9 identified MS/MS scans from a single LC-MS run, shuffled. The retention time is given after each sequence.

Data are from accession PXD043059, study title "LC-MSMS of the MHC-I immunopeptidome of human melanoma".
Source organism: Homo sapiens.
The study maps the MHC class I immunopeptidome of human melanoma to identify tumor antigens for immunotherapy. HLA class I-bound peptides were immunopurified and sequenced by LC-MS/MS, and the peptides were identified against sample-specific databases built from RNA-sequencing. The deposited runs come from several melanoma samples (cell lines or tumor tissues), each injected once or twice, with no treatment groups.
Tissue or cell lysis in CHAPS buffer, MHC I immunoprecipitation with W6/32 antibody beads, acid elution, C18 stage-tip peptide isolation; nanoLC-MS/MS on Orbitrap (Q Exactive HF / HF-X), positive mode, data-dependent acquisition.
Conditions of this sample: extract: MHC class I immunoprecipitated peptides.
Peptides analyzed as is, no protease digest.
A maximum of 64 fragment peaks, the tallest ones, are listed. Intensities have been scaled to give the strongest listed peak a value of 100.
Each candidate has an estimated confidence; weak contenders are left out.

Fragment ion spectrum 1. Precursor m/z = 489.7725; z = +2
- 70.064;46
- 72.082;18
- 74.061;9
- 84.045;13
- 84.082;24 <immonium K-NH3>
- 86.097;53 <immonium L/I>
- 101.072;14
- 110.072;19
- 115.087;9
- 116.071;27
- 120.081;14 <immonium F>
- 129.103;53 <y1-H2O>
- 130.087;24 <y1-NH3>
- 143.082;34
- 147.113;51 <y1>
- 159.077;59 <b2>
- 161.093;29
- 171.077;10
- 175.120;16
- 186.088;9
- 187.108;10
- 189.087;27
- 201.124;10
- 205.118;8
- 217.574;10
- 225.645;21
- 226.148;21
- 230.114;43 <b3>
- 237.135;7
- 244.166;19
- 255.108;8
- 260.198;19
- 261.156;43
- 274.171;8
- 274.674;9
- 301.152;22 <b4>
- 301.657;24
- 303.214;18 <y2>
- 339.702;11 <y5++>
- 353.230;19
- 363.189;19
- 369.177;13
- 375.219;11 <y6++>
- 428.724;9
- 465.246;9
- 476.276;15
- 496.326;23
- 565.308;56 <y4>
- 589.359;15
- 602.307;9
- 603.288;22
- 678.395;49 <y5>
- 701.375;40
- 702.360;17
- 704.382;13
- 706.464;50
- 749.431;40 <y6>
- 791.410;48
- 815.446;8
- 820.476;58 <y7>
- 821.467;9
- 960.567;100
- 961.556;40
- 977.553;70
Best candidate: SAAALFDRK, 99%
RT: 40.3 min

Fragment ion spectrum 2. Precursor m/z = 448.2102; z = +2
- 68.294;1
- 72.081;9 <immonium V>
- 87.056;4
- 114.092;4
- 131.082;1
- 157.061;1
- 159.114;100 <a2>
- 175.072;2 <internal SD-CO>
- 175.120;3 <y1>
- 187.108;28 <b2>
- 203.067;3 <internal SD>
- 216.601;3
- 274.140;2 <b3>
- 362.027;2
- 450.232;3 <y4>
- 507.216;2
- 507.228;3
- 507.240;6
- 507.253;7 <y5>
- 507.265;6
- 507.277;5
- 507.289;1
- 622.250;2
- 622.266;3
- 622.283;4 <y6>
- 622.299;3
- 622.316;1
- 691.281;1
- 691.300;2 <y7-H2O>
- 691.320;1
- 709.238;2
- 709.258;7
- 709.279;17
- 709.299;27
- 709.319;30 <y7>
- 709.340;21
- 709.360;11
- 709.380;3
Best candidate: SVSDGSTSR, 99%
RT: 11.7 min

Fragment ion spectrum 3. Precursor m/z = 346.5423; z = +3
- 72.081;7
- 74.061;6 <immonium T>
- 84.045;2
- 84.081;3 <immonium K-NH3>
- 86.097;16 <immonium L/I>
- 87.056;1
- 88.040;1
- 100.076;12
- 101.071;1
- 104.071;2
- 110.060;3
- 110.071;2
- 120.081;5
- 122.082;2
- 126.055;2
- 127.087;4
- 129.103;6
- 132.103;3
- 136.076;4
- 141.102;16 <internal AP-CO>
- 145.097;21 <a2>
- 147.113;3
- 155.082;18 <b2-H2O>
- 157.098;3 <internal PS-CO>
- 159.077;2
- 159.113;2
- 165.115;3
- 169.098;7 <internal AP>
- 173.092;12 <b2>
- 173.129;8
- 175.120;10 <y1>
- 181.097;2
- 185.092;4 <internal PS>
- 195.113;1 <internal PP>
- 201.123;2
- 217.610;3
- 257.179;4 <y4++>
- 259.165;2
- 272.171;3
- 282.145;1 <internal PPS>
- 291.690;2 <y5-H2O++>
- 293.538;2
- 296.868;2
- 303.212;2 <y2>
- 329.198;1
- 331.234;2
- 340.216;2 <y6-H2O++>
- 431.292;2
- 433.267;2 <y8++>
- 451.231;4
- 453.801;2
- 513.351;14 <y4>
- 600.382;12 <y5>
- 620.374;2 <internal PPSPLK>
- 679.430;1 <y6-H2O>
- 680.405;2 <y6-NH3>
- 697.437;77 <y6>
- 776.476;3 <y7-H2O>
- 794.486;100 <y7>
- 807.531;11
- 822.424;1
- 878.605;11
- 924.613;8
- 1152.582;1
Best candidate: ATAPPSPLKR, 99%
RT: 32.3 min

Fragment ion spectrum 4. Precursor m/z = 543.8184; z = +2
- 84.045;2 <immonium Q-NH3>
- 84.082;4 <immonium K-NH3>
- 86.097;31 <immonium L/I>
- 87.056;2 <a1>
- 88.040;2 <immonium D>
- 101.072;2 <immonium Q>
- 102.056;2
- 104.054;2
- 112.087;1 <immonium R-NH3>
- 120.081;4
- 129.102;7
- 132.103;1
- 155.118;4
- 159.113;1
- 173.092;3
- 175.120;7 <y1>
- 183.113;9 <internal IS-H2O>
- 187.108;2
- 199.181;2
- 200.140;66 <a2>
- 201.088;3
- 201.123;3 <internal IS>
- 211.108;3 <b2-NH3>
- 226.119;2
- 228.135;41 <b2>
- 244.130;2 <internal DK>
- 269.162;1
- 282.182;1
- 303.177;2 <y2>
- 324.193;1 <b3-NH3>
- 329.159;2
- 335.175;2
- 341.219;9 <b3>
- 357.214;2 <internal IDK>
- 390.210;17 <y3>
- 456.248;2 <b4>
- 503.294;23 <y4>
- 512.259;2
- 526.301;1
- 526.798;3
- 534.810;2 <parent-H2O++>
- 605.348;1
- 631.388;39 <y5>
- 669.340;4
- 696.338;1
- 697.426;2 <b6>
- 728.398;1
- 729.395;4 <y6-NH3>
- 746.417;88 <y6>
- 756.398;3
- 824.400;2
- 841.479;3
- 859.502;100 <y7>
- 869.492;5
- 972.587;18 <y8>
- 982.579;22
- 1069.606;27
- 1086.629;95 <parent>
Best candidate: NLIDKISQR, 99%
RT: 49.3 min

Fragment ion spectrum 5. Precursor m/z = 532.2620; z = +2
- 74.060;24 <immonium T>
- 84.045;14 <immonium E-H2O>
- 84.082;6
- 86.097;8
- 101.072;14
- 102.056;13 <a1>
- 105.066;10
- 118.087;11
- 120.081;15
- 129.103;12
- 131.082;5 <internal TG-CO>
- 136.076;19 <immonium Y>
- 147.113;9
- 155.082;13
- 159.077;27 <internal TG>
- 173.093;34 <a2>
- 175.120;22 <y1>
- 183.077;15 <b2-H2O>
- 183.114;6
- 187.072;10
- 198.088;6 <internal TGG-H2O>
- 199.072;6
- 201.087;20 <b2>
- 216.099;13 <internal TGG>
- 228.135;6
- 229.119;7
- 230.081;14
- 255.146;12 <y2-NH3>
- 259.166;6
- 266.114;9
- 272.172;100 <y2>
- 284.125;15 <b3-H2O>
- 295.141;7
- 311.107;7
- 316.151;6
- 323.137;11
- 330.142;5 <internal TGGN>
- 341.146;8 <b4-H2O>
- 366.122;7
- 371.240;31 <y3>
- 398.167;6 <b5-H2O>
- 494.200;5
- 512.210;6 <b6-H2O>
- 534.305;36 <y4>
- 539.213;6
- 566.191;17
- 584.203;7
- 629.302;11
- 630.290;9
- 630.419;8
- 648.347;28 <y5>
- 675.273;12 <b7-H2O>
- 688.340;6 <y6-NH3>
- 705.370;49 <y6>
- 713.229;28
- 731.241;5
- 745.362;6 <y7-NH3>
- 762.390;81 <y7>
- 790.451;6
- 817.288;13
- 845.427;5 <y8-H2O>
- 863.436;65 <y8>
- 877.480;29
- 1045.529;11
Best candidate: EATGGNYVPR, 99%
RT: 33.9 min

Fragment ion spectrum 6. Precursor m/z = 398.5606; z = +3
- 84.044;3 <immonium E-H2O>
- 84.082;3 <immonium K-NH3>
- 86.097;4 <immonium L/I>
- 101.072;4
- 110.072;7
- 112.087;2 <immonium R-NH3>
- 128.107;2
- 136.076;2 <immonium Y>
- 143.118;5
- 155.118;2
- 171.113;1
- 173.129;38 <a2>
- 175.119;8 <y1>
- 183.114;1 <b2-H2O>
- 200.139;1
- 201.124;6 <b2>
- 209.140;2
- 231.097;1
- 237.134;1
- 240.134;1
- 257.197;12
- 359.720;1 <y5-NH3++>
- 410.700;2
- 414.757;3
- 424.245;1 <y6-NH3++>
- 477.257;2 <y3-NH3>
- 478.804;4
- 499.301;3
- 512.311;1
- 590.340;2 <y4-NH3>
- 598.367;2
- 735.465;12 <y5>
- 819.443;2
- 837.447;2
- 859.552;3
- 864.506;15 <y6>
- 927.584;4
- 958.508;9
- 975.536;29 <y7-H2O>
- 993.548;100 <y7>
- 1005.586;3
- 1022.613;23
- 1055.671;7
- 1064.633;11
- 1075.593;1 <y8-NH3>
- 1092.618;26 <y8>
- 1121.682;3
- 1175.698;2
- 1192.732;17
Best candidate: TVEEKIYRR, 99%
RT: 25.4 min

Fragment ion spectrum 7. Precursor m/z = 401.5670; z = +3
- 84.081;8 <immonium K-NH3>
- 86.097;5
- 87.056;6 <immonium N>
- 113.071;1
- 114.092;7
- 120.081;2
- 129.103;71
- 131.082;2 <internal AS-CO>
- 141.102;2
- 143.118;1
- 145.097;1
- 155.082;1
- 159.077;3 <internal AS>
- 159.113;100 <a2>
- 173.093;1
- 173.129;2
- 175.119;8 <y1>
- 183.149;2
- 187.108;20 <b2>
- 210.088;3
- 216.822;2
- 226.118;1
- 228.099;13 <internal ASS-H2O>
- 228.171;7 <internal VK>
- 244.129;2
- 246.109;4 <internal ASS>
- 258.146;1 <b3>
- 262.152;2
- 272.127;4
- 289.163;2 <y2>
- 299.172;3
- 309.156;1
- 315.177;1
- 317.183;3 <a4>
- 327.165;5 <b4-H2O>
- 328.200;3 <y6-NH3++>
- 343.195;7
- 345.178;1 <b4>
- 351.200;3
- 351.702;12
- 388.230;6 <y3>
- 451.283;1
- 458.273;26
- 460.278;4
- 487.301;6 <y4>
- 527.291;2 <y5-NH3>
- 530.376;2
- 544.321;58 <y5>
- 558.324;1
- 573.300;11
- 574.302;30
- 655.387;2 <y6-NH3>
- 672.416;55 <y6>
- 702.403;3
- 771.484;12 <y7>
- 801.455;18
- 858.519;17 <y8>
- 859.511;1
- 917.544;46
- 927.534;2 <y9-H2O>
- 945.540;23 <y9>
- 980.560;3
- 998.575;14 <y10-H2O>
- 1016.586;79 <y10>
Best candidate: SVASSVKGVVNR, 99%
RT: 38.5 min

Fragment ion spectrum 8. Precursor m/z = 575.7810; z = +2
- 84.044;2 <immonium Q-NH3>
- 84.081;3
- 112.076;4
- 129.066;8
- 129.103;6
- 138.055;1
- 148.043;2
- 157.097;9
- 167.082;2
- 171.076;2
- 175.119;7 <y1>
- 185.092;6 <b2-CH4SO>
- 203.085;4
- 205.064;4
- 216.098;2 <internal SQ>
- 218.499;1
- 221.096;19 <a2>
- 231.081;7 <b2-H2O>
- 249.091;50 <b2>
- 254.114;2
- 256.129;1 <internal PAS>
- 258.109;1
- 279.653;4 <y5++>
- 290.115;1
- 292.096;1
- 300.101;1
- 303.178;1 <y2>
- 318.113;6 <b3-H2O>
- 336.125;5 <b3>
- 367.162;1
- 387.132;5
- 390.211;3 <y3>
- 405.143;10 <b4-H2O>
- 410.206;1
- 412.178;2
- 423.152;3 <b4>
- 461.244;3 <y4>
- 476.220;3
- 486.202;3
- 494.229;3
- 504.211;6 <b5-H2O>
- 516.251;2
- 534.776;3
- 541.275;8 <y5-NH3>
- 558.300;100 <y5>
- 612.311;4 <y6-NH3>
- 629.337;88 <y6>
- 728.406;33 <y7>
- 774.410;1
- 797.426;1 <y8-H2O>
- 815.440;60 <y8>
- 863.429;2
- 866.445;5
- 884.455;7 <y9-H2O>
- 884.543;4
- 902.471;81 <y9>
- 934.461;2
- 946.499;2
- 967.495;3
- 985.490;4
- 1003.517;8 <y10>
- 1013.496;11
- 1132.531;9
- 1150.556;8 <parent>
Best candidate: M(+15.99)TSSVAPASQR, 99%
RT: 21.2 min

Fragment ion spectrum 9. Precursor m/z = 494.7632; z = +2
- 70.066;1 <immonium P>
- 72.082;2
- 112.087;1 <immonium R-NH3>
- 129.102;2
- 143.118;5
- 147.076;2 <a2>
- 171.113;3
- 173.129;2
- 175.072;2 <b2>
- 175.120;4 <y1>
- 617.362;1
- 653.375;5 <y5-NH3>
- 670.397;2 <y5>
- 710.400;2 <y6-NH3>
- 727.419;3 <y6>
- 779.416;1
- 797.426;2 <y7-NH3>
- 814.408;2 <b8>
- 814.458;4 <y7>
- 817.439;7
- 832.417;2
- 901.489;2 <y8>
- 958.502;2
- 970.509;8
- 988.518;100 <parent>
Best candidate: SSSGPELRR, 99%
RT: 20.2 min